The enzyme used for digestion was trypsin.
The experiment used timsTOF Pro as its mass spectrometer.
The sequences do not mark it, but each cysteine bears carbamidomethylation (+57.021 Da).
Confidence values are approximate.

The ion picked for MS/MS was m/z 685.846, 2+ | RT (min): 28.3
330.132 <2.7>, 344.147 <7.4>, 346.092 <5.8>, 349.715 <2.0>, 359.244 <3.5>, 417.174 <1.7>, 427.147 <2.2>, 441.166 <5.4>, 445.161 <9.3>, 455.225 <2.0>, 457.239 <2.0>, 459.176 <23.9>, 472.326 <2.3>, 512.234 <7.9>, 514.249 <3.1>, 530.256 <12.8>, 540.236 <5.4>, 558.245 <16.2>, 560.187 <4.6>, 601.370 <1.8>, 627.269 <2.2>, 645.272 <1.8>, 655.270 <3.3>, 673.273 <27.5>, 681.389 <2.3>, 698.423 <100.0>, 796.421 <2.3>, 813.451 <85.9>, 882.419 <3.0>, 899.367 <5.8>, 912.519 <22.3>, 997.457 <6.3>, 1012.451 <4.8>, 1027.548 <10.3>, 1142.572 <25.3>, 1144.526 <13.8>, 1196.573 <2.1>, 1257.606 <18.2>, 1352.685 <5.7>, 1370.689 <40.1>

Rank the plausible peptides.
LDDDVDPELIAR
Estimated probability: 99%
Alternatives: none in contention

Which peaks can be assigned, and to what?
330.132: int(DDV), 344.147: b3, 346.092: int(DDD), 349.715: y6(2+), 359.244: y3, 441.166: b4-18, 445.161: int(DDDV), 459.176: b4, 472.326: y4, 540.236: b5-18, 558.245: b5, 601.370: y5, 645.272: a6, 673.273: b6, 698.423: y6, 796.421: y7-17, 813.451: y7, 899.367: b8, 912.519: y8, 1012.451: b9, 1027.548: y9, 1142.572: y10, 1196.573: b11, 1257.606: y11, 1370.689: precursor

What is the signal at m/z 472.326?
At m/z 472.326: y4, corresponding to the last 4 residues (LIAR), charge 1+.

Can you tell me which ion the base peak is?
The peak at m/z 698.423 belongs to y6, i.e. the last 6 residues (PELIAR), charge 1+.